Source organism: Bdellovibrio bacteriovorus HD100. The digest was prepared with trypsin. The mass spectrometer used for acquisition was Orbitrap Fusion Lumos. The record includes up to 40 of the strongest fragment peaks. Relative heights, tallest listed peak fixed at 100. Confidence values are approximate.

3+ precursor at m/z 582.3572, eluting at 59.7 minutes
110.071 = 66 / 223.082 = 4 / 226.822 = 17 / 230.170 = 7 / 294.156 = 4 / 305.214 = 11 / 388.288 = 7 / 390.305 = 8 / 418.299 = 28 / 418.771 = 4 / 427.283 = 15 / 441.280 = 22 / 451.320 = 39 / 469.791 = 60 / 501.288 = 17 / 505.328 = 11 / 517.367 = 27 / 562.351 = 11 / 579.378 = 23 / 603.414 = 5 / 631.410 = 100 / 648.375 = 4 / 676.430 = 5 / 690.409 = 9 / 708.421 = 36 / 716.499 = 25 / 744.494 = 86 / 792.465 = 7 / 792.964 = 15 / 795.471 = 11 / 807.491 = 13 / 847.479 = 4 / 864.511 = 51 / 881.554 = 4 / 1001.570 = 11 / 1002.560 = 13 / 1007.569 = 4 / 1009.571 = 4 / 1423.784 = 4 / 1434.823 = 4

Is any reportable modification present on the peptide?
Reportable modification: yes; a TMTpro tag on the N-terminus and a TMTpro tag on K10.

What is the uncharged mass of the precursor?
The value is 1744.050 Da, the product of (m/z − 1.00728) and 3.

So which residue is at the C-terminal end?
Lysine, i.e. K.

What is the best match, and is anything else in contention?
(tmtpro)-LVNLHGVEQK(tmtpro) (0.99)

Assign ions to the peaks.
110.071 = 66 immonium H / 223.082 = 4 n/a / 226.822 = 17 n/a / 230.170 = 7 n/a / 294.156 = 4 HGV internal / 305.214 = 11 intact tag / 388.288 = 7 n/a / 390.305 = 8 a1 / 418.299 = 28 b1 / 418.771 = 4 n/a / 427.283 = 15 n/a / 441.280 = 22 b5++ / 451.320 = 39 y1 / 469.791 = 60 b6++ / 501.288 = 17 y6++ / 505.328 = 11 n/a / 517.367 = 27 b2 / 562.351 = 11 y2-NH3 / 579.378 = 23 y2 / 603.414 = 5 a3 / 631.410 = 100 b3 / 648.375 = 4 n/a / 676.430 = 5 n/a / 690.409 = 9 y3-H2O / 708.421 = 36 y3 / 716.499 = 25 a4 / 744.494 = 86 b4 / 792.465 = 7 n/a / 792.964 = 15 n/a / 795.471 = 11 n/a / 807.491 = 13 y4 / 847.479 = 4 y5-NH3 / 864.511 = 51 y5 / 881.554 = 4 b5 / 1001.570 = 11 y6 / 1002.560 = 13 n/a / 1007.569 = 4 n/a / 1009.571 = 4 n/a / 1423.784 = 4 n/a / 1434.823 = 4 n/a